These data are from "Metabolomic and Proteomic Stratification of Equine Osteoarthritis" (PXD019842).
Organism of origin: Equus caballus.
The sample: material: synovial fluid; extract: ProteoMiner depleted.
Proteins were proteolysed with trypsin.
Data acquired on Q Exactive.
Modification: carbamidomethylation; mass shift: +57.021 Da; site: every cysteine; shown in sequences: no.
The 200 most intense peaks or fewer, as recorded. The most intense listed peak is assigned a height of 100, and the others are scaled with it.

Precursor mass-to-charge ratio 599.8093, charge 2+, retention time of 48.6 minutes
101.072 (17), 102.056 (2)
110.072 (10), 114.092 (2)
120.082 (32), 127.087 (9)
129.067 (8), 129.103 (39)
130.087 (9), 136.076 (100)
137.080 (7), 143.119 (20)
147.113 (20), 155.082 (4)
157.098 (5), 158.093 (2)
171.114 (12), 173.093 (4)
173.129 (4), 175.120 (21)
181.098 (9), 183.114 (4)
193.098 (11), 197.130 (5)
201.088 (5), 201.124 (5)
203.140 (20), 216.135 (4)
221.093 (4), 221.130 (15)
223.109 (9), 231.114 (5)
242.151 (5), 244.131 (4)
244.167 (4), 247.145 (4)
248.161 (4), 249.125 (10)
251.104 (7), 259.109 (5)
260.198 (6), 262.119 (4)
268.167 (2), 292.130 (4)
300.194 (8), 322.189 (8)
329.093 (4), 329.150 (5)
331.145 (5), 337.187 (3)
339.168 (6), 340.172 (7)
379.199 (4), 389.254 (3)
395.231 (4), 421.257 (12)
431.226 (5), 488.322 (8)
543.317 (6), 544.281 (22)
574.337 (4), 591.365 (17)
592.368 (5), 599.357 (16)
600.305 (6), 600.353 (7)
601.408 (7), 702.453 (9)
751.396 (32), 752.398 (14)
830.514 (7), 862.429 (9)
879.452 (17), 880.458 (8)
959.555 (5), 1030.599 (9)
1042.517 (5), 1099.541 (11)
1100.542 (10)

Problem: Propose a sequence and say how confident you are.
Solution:
1. VGYQCGLVFR (secure)

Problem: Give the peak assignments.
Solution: {"101.07": "imm. Q", "120.08": "imm. F", "129.10": "a2+", "136.08": "imm. Y", "137.08": "imm. Y isotope", "143.12": "internal-GL-CO", "157.10": "b2+", "158.09": "y1-NH3+", "171.11": "internal-GL", "175.12": "y1+", "193.10": "internal-GY-CO", "221.09": "internal-GY", "247.15": "internal-VF", "292.13": "internal-YQ", "322.19": "y2+", "331.15": "internal-CGL", "421.26": "y3+", "574.34": "y5-NH3+", "591.37": "y5+", "592.37": "y5+ isotope", "751.40": "y6+", "752.40": "y6+ isotope", "862.43": "y7-NH3+", "879.45": "y7+", "880.46": "y7+ isotope", "1042.52": "y8+", "1099.54": "y9+", "1100.54": "y9+ isotope"}

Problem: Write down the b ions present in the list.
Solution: b2.